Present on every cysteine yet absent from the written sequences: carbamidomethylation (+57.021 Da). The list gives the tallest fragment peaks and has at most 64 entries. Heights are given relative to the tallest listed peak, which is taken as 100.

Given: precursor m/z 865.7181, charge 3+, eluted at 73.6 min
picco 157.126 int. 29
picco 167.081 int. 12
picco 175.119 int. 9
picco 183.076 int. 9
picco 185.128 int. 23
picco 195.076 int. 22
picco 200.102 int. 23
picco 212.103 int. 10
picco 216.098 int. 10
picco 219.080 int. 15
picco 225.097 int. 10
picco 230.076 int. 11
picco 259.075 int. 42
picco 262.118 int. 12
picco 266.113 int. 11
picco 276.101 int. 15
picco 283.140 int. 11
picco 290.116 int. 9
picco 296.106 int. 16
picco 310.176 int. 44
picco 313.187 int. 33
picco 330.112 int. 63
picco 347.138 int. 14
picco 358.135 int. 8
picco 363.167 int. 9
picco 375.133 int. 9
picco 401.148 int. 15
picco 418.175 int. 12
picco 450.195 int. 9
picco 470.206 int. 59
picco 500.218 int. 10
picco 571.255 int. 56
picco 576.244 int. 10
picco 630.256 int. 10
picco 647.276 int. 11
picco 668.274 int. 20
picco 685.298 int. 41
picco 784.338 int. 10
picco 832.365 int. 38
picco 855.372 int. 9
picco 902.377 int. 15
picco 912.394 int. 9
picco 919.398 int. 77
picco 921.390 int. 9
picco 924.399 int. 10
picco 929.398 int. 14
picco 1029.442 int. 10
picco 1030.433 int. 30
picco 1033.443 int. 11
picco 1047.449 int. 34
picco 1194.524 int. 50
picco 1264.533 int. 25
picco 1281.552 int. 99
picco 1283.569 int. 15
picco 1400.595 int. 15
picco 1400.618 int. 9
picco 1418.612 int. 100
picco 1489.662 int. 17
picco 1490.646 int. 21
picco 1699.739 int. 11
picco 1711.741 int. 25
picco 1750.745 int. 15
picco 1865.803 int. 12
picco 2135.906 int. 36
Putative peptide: LAQM[+15.9949]AAQDNFAHSFQSFNTCYK (99%)
Modified residues: oxidation on M4
Molecular formula: C113H163N31O36S2
Monoisotopic mass: 2594.1318 Da
Precursor mass error: +0.2 ppm
Matched intensity: 70%
Cleavages seen: 16 of 21
Source protein: Mitochondrial-processing peptidase subunit beta (g.26414, A0A1B6GLP2)
Position in protein: 321-342
Stretches of unproven order: L1-A2, A5-Q7, N9-F10, Y21-K22
Peak annotations: 185.128 -> b2 | 200.102 -> int. AQ | 216.098 -> int. QS | 219.080 -> int. M[+15.9949]A | 225.097 -> int. HS | 230.076 -> int. DN | 262.118 -> int. NF | 276.101 -> int. QM[+15.9949] | 290.116 -> int. M[+15.9949]AA | 310.176 -> y2 | 313.187 -> b3 | 347.138 -> int. AQM[+15.9949] | 358.135 -> int. QDN | 363.167 -> int. SFQ | 418.175 -> int. AQM[+15.9949]A | 450.195 -> int. SFQS | 470.206 -> y3 | 571.255 -> y4 | 668.274 -> y5-NH3 | 685.298 -> y5 | 832.365 -> y6 | 902.377 -> y7-NH3 | 919.398 -> y7 | 924.399 -> y15-H2O++ | 1029.442 -> y8-H2O | 1030.433 -> y8-NH3 | 1047.449 -> y8 | 1194.524 -> y9 | 1264.533 -> y10-NH3 | 1281.552 -> y10 | 1400.595 -> y11-H2O | 1418.612 -> y11 | 1489.662 -> y12 | 1750.745 -> y14 | 1865.803 -> y15 | 2135.906 -> y18

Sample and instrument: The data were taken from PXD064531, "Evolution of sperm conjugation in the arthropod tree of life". The sample: organism: Cuerna striata; material: spermatostyles (pooled from several males); extract: SDS-PAGE gel slice, in-gel tryptic digest; fraction: gel slice 3. Proteolysis was carried out with trypsin. The data come from Orbitrap Fusion Lumos.